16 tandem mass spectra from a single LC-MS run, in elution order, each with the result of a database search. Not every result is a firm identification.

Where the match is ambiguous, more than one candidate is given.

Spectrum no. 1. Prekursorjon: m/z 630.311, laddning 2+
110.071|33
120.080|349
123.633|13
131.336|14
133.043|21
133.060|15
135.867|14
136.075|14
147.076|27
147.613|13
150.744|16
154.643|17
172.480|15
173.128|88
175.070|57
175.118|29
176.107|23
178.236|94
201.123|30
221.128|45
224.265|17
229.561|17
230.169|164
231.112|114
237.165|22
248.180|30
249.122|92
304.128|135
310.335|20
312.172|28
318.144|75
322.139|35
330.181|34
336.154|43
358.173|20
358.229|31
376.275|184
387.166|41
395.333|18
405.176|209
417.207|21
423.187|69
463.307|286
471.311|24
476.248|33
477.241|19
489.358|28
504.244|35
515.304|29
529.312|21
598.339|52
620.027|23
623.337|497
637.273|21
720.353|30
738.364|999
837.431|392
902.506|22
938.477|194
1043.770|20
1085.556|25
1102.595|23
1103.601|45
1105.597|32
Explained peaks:
- 376.275: y1 +K[+229.1629]
- 463.307: y2 +S
- 623.337: y3 +C[+57.0215]
- 738.364: y4 +D
- 837.431: y5 +V
- 938.477: y6 +T
- 1085.556: y7 +F
- 175.070: b2 +SS
- 322.139: b3 +F
- 423.187: b4 +T
- 720.353: y4-H2O
- 304.128: b3-H2O
- 405.176: b4-H2O
- 504.244: b5-H2O
- 147.076: a2
- 173.128: internal-TV-CO
- 201.123: internal-TV
- 221.128: internal-FT-CO
- 231.112: internal-FT-H2O
- 249.122: internal-FT
- 318.144: internal-SFT-H2O
- 336.154: internal-SFT
- 120.080: Imm-F
- 133.043: Imm-C(cam)
- 230.169: tag ion
Matches: {"SSFTVDC[+57.0215]SK[+229.1629]": "99%"}
Backbone bonds with an ion: 7 of 8

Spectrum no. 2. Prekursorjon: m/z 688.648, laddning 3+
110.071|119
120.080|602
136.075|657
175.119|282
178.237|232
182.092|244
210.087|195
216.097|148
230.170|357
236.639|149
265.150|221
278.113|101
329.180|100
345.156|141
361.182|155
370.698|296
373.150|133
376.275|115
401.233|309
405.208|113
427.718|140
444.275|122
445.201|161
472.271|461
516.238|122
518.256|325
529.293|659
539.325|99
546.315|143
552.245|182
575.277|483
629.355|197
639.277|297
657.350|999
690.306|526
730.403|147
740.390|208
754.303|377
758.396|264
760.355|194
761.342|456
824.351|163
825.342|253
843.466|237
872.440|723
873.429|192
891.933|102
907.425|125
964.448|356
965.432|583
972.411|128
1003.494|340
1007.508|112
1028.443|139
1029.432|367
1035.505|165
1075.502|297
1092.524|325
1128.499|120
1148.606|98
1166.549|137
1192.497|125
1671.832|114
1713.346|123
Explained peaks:
- 175.119: y1 +R
- 552.245: y4 +TM[+15.9949]E
- 639.277: y5 +S
- 754.303: y6 +N[+0.9840]
- 825.342: y7 +A
- 972.411: y8 +F
- 1029.432: y9 +G
- 1192.497: y10 +Y
- 401.233: b2 +[+229.1629]-GN
- 472.271: b3 +A
- 529.293: b4 +G
- 657.350: b5 +Q
- 758.396: b6 +T
- 872.440: b7 +N
- 1035.505: b8 +Y
- 1092.524: b9 +G
- 575.277: y5-CH4SO
- 690.306: y6-CH4SO
- 761.342: y7-CH4SO
- 965.432: y9-CH4SO
- 1128.499: y10-CH4SO
- 740.390: b6-H2O
- 1075.502: b9-NH3
- 444.275: a3
- 629.355: a5
- 730.403: a6
- 1007.508: a8
- 216.097: internal-TN
- 278.113: internal-NY
- 120.080: Imm-F
- 136.075: Imm-Y
- 230.170: tag ion
Matches: {"[+229.1629]-GNAGQTNYGFAN[+0.9840]STM[+15.9949]ER": "99%"}
Backbone bonds with an ion: 13 of 16

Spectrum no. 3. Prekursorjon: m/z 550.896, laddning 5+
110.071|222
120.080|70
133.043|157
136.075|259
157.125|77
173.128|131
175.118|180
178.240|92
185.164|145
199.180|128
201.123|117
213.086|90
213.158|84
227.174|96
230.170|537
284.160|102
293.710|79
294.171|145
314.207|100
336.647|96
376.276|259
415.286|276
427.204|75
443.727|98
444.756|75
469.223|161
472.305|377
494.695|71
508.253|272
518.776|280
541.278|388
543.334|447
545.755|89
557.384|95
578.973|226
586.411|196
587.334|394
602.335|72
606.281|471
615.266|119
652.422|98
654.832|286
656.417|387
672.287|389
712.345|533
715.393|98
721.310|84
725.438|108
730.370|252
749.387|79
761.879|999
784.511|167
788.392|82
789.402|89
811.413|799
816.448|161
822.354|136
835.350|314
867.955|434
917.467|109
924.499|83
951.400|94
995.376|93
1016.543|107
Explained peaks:
- 175.118: y1 +R
- 469.223: y3 +MY
- 606.281: y4 +H
- 721.310: y5 +D
- 822.354: y6 +T
- 951.400: y7 +E
- 654.832: y8^2 +K[+229.1629]
- 712.345: y9^2 +D
- 761.879: y10^2 +V
- 508.253: y10^3
- 811.413: y11^2 +V
- 541.278: y11^3
- 867.955: y12^2 +L
- 578.973: y12^3
- 924.499: y13^2 +L
- 415.286: b2 +K[+229.1629]G
- 472.305: b3 +G
- 587.334: b4 +D
- 294.171: b4^2
- 715.393: b5 +Q
- 816.448: b6 +T
- 443.727: b7-NH3^2
- 173.128: internal-SL-CO
- 185.164: internal-LV-CO
- 199.180: internal-LL-CO
- 201.123: internal-SL
- 213.158: internal-LV
- 227.174: internal-LL
- 314.207: internal-SLL
- 602.335: internal-DK[+229.1629]E
- 110.071: Imm-H
- 136.075: Imm-Y
- 230.170: tag ion
Matches: {"K[+229.1629]GGDQTSLLVVDK[+229.1629]ETDHMYR": "99%"}
Backbone bonds with an ion: 17 of 19

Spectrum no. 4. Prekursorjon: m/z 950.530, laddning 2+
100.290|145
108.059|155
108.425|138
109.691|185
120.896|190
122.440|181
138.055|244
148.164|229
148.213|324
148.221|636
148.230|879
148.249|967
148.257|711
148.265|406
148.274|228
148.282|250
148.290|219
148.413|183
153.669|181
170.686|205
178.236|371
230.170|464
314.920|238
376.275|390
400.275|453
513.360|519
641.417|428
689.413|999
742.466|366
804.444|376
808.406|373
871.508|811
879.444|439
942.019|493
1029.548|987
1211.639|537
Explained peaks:
- 376.275: y1 +K[+229.1629]
- 689.413: y4 +NQA
- 804.444: y5 +N[+0.9840]
- 1029.548: y7 +PQ
- 400.275: b2 +[+229.1629]-GL
- 513.360: b3 +L
- 641.417: b4 +Q
- 742.466: b5 +T
- 871.508: b6 +E
- 1211.639: b9 +PQN[+0.9840]
- 942.019: precursor-NH3^2
- 230.170: tag ion
Matches: {"[+229.1629]-GLLQTEPQN[+0.9840]NQAK[+229.1629]": "99%"}
Backbone bonds with an ion: 8 of 12

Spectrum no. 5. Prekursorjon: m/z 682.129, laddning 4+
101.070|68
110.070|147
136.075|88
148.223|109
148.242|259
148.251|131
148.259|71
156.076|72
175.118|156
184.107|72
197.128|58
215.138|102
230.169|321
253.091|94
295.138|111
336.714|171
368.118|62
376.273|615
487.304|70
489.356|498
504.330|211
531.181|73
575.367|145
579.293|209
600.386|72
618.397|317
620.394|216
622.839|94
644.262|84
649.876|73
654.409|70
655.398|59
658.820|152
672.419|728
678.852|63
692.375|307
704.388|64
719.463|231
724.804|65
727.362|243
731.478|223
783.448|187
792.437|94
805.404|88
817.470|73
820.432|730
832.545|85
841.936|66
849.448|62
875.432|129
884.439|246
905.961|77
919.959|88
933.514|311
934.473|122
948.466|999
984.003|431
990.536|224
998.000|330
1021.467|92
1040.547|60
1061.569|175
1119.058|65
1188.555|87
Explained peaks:
- 376.273: y1 +K[+229.1629]
- 489.356: y2 +I
- 618.397: y3 +E
- 731.478: y4 +L
- 727.362: b12^2
- 805.404: b14^2 +VG
- 884.439: b16^2 +TG
- 919.959: b17^2 +A
- 948.466: b18^2 +G
- 998.000: b19^2 +V
- 1119.058: b21^2 +LE
- 600.386: y3-H2O
- 875.432: b16-H2O^2
- 230.169: tag ion
Matches: {"IVSRPEELREEDVGTGAGVLEIK[+229.1629]": "90%"}
Backbone bonds with an ion: 9 of 22

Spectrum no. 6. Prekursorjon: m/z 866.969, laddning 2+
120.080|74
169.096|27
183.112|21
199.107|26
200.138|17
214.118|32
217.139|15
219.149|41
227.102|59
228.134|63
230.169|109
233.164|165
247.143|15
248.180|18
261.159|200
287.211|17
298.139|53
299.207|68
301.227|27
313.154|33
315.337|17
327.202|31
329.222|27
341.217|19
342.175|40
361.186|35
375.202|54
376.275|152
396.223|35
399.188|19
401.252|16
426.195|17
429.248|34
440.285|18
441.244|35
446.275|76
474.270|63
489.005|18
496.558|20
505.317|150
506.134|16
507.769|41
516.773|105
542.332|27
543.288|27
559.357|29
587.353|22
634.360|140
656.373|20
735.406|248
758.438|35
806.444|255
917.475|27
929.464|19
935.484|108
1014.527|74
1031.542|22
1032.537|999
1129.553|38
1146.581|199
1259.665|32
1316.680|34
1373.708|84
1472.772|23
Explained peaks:
- 376.275: y1 +K[+229.1629]
- 505.317: y2 +E
- 634.360: y3 +E
- 735.406: y4 +T
- 806.444: y5 +A
- 935.484: y6 +E
- 1032.537: y7 +P
- 516.773: y7^2
- 1146.581: y8 +N
- 1259.665: y9 +L
- 1316.680: y10 +G
- 1373.708: y11 +G
- 1472.772: y12 +V
- 261.159: b2 +IF
- 474.270: b5 +VGG
- 587.353: b6 +L
- 917.475: y6-H2O
- 1014.527: y7-H2O
- 507.769: y7-H2O^2
- 1129.553: y8-NH3
- 233.164: a2
- 446.275: a5
- 559.357: a6
- 199.107: internal-PE-CO
- 200.138: internal-LN-CO
- 214.118: internal-VGG
- 219.149: internal-FV-CO
- 227.102: internal-PE
- 228.134: internal-LN
- 247.143: internal-FV
- 298.139: internal-PEA
- 327.202: internal-VGGL
- 342.175: internal-GGLN
- 361.186: internal-FVGG
- 399.188: internal-PEAT
- 120.080: Imm-F
- 230.169: tag ion
Matches: {"IFVGGLNPEATEEK[+229.1629]": "99%"}
Backbone bonds with an ion: 12 of 13

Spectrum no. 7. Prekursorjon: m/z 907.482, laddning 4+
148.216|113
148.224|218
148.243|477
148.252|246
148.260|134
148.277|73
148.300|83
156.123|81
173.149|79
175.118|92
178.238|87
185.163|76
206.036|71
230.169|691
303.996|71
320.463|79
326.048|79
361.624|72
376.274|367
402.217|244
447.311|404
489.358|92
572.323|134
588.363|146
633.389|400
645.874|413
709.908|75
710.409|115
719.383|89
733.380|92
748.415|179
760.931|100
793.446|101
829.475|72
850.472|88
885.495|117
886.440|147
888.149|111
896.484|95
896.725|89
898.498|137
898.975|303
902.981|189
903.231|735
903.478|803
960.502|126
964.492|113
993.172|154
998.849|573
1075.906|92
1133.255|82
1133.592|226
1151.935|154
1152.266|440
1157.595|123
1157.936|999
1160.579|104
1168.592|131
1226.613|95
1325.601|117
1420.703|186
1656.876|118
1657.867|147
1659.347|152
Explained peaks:
- 376.274: y1 +K[+229.1629]
- 447.311: y2 +A
- 633.389: y3 +W
- 748.415: y4 +D
- 964.492: y6 +SE
- 1226.613: y18^2
- 1075.906: y23^3
- 402.217: b2 +[+229.1629]-GD
- 572.323: b4 +VA
- 719.383: b5 +F
- 588.363: b7^2 +VK[+229.1629]
- 645.874: b8^2 +D
- 709.908: b9^2 +Q
- 793.446: b16^3
- 850.472: b18^3 +GN
- 960.502: b21^3 +NSE
- 998.849: b22^3 +D
- 1160.579: y17-NH3^2
- 902.981: precursor-H2O^4
- 903.231: precursor-NH3^4
- 230.169: tag ion
- 710.409: b9^2+i
- 903.478: precursor-NH3^4+i
Matches: {"[+229.1629]-GDVAFVK[+229.1629]DQTVK[+229.1629]EN[+0.9840]TGGNNSEDWAK[+229.1629]": "35%", "[+229.1629]-GDVAFVK[+229.1629]DQTVK[+229.1629]ENTGGNN[+0.9840]SEDWAK[+229.1629]": "30%", "[+229.1629]-GDVAFVK[+229.1629]DQTVK[+229.1629]ENTGGN[+0.9840]NSEDWAK[+229.1629]": "25%"}

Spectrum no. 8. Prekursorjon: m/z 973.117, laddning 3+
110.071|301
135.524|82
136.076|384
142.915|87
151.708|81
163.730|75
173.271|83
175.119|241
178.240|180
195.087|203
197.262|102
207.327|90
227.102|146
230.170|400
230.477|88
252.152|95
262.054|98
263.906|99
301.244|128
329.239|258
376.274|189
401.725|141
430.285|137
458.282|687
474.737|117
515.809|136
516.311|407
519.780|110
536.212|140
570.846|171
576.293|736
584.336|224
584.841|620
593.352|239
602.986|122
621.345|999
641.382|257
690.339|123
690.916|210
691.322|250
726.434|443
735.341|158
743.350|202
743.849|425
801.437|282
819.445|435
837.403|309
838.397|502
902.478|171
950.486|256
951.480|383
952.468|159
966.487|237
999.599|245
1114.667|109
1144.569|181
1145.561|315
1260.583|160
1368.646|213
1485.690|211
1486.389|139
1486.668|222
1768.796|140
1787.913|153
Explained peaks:
- 175.119: y1 +R
- 576.293: y4 +C[+57.0215]IQ
- 690.339: y5 +N
- 837.403: y6 +F
- 950.486: y7 +L
- 1144.569: y9 +GH
- 1485.690: y12 +PEN[+0.9840]
- 743.350: y12^2
- 329.239: b1 +[+229.1629]-V
- 458.282: b2 +E
- 621.345: b3 +Y
- 819.445: b5 +PT
- 966.487: b6 +M[+15.9949]
- 801.437: b5-H2O
- 902.478: b6-CH4SO
- 1368.646: b10-CH4SO
- 301.244: a1
- 430.285: a2
- 593.352: a3
- 195.087: internal-GH
- 227.102: internal-PE
- 536.212: internal-PEN[+0.9840]GH
- 110.071: Imm-H
- 136.076: Imm-Y
- 230.170: tag ion
Matches: {"[+229.1629]-VEYPTM[+15.9949]YSTDPEN[+0.9840]GHLFNC[+57.0215]IQR": "85%", "[+229.1629]-VEYPTM[+15.9949]YSTDPENGHLFN[+0.9840]C[+57.0215]IQR": "10%"}
Backbone bonds with an ion: 12 of 21

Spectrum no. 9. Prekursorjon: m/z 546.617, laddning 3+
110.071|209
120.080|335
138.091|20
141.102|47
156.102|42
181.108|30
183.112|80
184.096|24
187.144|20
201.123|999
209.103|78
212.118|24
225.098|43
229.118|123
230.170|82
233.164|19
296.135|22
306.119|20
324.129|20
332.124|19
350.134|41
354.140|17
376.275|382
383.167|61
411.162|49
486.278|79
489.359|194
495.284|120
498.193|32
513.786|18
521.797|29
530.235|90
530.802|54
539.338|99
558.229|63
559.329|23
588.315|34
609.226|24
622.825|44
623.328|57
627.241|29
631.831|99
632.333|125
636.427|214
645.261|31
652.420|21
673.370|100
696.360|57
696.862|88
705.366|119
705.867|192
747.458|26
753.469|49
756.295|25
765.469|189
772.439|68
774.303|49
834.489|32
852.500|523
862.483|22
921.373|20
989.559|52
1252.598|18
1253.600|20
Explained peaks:
- 376.275: y1 +K[+229.1629]
- 489.359: y2 +L
- 636.427: y3 +F
- 765.469: y4 +E
- 852.500: y5 +S
- 989.559: y6 +H
- 495.284: y6^2
- 530.802: y7^2 +A
- 588.315: y8^2 +D
- 631.831: y9^2 +S
- 705.366: y10^2 +F
- 229.118: b2 +DL
- 747.458: y4-H2O
- 834.489: y5-H2O
- 486.278: y6-H2O^2
- 521.797: y7-H2O^2
- 622.825: y9-H2O^2
- 696.360: y10-H2O^2
- 201.123: a2
- 181.108: internal-AH-CO
- 209.103: internal-AH
- 225.098: internal-HS
- 296.135: internal-AHS
- 324.129: internal-DAH
- 332.124: internal-FSD-H2O
- 350.134: internal-FSD
- 354.140: internal-HSE
- 411.162: internal-SDAH
- 110.071: Imm-H
- 120.080: Imm-F
- 230.170: tag ion
- 623.328: y9-H2O^2+i
- 632.333: y9^2+i
- 696.862: y10-H2O^2+i
- 705.867: y10^2+i
Matches: {"DLFSDAHSEFLK[+229.1629]": "99%"}
Backbone bonds with an ion: 10 of 11

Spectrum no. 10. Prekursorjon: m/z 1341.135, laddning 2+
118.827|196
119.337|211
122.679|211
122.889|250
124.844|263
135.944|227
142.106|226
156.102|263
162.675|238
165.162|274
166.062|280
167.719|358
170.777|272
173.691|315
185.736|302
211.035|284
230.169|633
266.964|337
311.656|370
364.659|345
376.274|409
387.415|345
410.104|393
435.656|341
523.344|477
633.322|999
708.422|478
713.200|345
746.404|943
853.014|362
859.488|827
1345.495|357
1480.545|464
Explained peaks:
- 376.274: y1 +K[+229.1629]
- 523.344: y2 +F
- 708.422: y4 +NA
- 633.322: b4
- 746.404: b5 +L
- 859.488: b6 +I
- 230.169: tag ion
Matches: {"[+229.1629]-GMSQLITMSC[+57.0215]GSC[+57.0215]SNENAFK[+229.1629] as its M+1 isotope": "90%"}
Backbone bonds with an ion: 6 of 19

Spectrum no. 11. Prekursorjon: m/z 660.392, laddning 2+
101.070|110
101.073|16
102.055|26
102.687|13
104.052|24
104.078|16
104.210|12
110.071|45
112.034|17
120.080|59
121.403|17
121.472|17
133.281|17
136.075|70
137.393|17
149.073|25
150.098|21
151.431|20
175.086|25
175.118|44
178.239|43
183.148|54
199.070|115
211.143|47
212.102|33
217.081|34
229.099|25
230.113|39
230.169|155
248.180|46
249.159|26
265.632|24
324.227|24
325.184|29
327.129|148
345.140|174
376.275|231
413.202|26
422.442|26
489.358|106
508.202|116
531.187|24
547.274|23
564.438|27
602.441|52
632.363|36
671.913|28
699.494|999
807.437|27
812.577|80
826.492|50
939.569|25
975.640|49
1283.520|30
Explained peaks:
- 376.275: y1 +K[+229.1629]
- 489.358: y2 +L
- 602.441: y3 +L
- 699.494: y4 +P
- 812.577: y5 +L
- 975.640: y6 +Y
- 217.081: b2 +DT
- 345.140: b3 +Q
- 508.202: b4 +Y
- 199.070: b2-H2O
- 327.129: b3-H2O
- 183.148: internal-LP-CO
- 211.143: internal-LP
- 212.102: internal-TQ-H2O
- 230.113: internal-TQ
- 324.227: internal-LPL
- 101.070: Imm-Q
- 136.075: Imm-Y
- 230.169: tag ion
Matches: {"DTQYLPLLK[+229.1629]": "99%"}
Backbone bonds with an ion: 7 of 8

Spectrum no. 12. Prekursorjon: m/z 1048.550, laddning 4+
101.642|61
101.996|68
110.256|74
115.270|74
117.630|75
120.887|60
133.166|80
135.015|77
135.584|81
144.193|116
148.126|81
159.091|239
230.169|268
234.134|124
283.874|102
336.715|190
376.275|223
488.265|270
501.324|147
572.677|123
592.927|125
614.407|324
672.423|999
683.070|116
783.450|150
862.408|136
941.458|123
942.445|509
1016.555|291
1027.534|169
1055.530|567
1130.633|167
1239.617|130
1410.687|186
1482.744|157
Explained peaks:
- 376.275: y1 +K[+229.1629]
- 672.423: y4 +PAQ
- 336.715: y4^2
- 1130.633: y9
- 488.265: b3 +[+229.1629]-SGN
- 942.445: b8
- 1055.530: b9 +L
- 1239.617: b11 +PS
- 783.450: y5-NH3
- 1027.534: a9
- 159.091: Imm-W
- 230.169: tag ion
Matches: {"[+229.1629]-SGNPNGEGLPSWPAYDQK[+229.1629]EGYLQIGATTQPAQK[+229.1629] as its M+1 isotope": "60%"}

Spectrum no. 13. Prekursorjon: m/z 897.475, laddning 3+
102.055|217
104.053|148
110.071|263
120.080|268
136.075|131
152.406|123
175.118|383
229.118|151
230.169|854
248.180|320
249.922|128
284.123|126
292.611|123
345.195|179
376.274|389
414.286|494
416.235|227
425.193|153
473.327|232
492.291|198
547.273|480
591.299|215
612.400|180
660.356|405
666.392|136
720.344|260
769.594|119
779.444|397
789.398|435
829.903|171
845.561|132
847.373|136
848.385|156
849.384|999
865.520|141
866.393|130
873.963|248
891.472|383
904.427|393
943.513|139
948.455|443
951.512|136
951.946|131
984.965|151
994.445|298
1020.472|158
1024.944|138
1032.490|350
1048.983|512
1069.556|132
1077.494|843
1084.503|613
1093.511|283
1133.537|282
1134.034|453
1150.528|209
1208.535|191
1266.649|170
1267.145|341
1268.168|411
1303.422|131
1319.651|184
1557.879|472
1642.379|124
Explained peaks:
- 376.274: y1 +K[+229.1629]
- 473.327: y2 +P
- 414.286: y5^2 +VVR
- 666.392: y9^2
- 1557.879: y11 +PE
- 779.444: y11^2
- 951.512: y14^2 +N[+0.9840]QT
- 345.195: b1 +[+229.1629]-D
- 416.235: b2 +A
- 547.273: b3 +M
- 660.356: b4 +L
- 789.398: b5 +E
- 904.427: b6 +N[+0.9840]
- 1032.490: b7 +Q
- 1133.537: b8 +T
- 612.400: y3-NH3
- 891.472: precursor-H2O^3
- 102.055: Imm-E
- 104.053: Imm-M
- 120.080: Imm-F
- 230.169: tag ion
Matches: {"[+229.1629]-DAMLEN[+0.9840]QTPELFEDVVRPK[+229.1629]": "99%"}
Backbone bonds with an ion: 12 of 18

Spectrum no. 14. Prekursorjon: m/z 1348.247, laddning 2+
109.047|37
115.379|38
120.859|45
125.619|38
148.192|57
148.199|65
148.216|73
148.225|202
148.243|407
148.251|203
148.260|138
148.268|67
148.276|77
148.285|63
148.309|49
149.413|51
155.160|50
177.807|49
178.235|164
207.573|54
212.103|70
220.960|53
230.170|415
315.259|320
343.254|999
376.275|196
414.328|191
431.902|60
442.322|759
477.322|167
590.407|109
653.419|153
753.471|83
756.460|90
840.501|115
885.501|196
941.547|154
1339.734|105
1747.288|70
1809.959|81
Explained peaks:
- 376.275: y1 +K[+229.1629]
- 477.322: y2 +T
- 590.407: y3 +L
- 753.471: y4 +Y
- 840.501: y5 +S
- 941.547: y6 +T
- 343.254: b1 +[+229.1629]-L
- 442.322: b2 +V
- 653.419: b4 +PN
- 885.501: b6 +MT
- 315.259: a1
- 414.328: a2
- 212.103: internal-PN
- 230.170: tag ion
Matches: {"[+229.1629]-LVPNMTPEVVSEQVTSYLTK[+229.1629] as its M+2 isotope": "98%"}
Backbone bonds with an ion: 10 of 19

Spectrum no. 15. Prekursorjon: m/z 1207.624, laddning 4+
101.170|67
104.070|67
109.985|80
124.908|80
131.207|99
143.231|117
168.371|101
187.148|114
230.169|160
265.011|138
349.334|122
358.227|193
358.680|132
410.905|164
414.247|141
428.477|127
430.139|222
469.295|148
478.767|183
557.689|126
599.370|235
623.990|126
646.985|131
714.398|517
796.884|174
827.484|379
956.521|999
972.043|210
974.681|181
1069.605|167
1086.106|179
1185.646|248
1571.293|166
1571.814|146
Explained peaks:
- 974.681: y4
- 972.043: y12^2
- 1185.646: y17^2
- 358.227: b1 +[+229.1629]-Q
- 599.370: b3 +IQ
- 714.398: b4 +D
- 827.484: b5 +L
- 956.521: b6 +E
- 1069.605: b7 +I
- 430.139: internal-DPC[+57.0215]G
- 230.169: tag ion
Matches: {"[+229.1629]-QIQDLEISSVEVDPC[+57.0215]GDAQAAAEGAVLGLYEYDDLK[+229.1629]QK[+229.1629] as its M+2 isotope": "60%"}

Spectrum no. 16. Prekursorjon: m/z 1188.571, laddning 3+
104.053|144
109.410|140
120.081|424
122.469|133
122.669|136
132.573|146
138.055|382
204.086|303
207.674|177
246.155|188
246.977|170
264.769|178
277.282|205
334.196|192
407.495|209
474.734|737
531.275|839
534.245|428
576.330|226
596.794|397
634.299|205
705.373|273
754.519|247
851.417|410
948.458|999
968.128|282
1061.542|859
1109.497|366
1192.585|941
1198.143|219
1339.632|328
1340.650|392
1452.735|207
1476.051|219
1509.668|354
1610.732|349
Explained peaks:
- 246.155: y2 +AR
- 534.245: y4 +QC[+57.0215]
- 851.417: y7 +AFV
- 1109.497: y9 +EE
- 576.330: b3 +[+229.1629]-FAQ
- 705.373: b4 +E
- 948.458: b6 +NE
- 1061.542: b7 +L
- 1192.585: b8 +M
- 1452.735: b10 +FL
- 104.053: Imm-M
- 120.081: Imm-F
Matches: {"[+229.1629]-FAQENELMFLETSALTGENVEEAFVQC[+57.0215]AR as its M+1 isotope": "65%", "[+229.1629]-FAQENELMFLETSALTGEN[+0.9840]VEEAFVQC[+57.0215]AR": "20%"}

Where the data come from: Sample species: Felis catus. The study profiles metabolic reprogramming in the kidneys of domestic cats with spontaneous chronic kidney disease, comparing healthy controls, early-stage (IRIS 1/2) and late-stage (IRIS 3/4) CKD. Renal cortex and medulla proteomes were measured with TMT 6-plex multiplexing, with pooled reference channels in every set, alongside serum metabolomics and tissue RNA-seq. Experimental condition: material: kidney cortex. The enzyme used for digestion was trypsin. What were the spectra measured on? Orbitrap Fusion Lumos.